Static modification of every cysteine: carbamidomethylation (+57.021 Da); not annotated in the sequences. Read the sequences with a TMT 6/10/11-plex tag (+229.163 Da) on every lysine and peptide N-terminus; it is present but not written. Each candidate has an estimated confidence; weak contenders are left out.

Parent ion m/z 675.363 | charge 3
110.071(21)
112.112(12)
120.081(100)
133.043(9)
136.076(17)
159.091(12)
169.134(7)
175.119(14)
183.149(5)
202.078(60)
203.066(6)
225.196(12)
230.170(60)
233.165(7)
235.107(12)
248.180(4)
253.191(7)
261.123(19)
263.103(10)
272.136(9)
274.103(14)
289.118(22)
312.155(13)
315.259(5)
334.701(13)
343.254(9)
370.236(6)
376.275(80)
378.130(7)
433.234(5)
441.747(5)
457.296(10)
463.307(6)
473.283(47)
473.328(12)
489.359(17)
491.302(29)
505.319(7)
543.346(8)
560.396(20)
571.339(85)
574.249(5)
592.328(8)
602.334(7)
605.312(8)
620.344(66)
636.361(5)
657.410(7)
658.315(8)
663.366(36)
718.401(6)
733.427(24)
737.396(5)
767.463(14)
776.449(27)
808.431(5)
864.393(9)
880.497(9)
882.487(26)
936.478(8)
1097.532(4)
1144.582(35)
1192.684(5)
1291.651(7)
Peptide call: INNPVDFDFIDEK (toss-up); alternatively INNPVDFDFIEDK (long shot)
Labelled peaks (first sequence): 120.081 = immonium F; 230.170 = intact tag; 235.107 = DF-CO internal; 263.103 = DF internal; 312.155 = PVD internal; 315.259 = a1; 343.254 = b1; 376.275 = y1; 378.130 = DFD internal; 457.296 = b2; 505.319 = y2; 543.346 = a3; 571.339 = b3; 574.249 = PVDFD internal; 602.334 = y3-H2O; 620.344 = y3; 733.427 = y4; 767.463 = b5; 880.497 = y5; 882.487 = b6; 1144.582 = b8; 1291.651 = b9

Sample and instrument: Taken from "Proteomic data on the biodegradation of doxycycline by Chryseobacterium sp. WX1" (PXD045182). This sample is of Chryseobacterium sp. P567 origin. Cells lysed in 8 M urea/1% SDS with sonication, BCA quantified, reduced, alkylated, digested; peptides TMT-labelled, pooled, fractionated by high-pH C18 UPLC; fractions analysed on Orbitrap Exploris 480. Conditions of this sample: strain: WX1; material: cells; time: 24 h; medium: doxycycline degradation medium. The protein sample was treated with trypsin for digestion. These are HCD spectra acquired on Orbitrap Exploris 480.